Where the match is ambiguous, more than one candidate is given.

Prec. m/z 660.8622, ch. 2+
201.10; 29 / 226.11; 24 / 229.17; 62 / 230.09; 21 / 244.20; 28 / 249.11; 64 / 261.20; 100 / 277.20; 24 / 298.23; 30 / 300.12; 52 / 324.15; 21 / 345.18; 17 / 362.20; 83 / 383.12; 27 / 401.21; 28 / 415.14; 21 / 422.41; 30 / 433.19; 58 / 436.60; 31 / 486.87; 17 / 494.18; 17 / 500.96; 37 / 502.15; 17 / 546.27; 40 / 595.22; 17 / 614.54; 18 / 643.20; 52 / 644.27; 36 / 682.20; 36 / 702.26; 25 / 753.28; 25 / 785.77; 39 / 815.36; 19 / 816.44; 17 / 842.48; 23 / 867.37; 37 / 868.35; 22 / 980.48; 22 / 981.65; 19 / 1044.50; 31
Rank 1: YITQLAELQNK, very strong, 99%
Mods: none
Bonds covered: 4 of 10
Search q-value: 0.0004
From protein: 3-oxo-glucose-6-phosphate:glutamate aminotransferase (ntdA, O07566)
Protein positions: 324-334
Observed mass: 1319.710 Da
Interpreted peaks: 261.20 -> y2 | 249.11 -> a2 | 1044.50 -> y9 | 244.20 -> y2-NH3 | 702.26 -> y6 | 277.20 -> b2 | 815.36 -> y7

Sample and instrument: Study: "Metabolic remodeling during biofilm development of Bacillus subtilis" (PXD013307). The biological source of the sample is Bacillus subtilis subsp. subtilis NCIB 3610 = ATCC 6051 = DSM 10. Recorded for this sample: strain: NCIB 3610; material: pellicle biofilm cells; time: 32 h. Proteolysis was carried out with trypsin. Which fragmentation method? HCD. Fragment tolerance: 0.5 m/z.